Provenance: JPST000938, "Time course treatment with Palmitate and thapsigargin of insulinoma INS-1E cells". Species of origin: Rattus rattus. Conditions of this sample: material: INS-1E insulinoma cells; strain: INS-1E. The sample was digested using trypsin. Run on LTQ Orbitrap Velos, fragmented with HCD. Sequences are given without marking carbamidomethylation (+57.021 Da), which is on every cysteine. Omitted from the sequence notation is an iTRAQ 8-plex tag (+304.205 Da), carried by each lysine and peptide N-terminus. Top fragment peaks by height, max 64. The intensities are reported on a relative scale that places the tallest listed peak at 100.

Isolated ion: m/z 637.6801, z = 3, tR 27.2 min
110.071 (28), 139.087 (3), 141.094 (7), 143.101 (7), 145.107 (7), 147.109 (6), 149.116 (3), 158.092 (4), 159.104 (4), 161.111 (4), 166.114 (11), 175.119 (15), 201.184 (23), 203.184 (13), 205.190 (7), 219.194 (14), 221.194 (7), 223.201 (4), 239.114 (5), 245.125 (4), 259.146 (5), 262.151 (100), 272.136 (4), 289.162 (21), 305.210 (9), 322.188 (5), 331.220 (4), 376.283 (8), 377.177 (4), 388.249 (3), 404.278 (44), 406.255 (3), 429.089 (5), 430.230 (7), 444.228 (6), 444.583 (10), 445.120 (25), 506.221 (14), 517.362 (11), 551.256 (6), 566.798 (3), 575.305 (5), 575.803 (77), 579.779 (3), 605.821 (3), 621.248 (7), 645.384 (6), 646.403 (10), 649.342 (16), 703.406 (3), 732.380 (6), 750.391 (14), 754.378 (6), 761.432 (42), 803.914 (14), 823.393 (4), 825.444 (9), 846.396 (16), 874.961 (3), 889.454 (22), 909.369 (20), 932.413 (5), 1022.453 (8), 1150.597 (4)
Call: VIEDPKDEDSR [almost certain]
Chemical formula: C67[13C]14H135N21[15N]2O29 | Backbone bonds with an ion: 9 of 10 | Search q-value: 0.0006 | Source protein: tRNA (guanine(37)-N1)-methyltransferase (Trmt5, A6HC55) | Position in protein: 118-128 | Neutral mass: 1910.018 Da | Order taken from the database: P5-K6
Ion assignments: y1-NH3 158.092 | y1 175.119 | y2-NH3 245.125 | y2 262.151 | tag ion 305.210 | a1 376.283 | y3 377.177 | b1 404.278 | y4 506.221 | b2 517.362 | y7-H2O 2+ 566.798 | y7 2+ 575.803 | y5 621.248 | DPK internal 645.384 | b3 646.403 | b7 2+ 703.406 | y10 2+ 754.378 | b4 761.432 | b9 2+ 825.444 | PKDED internal 889.454 | y7 1150.597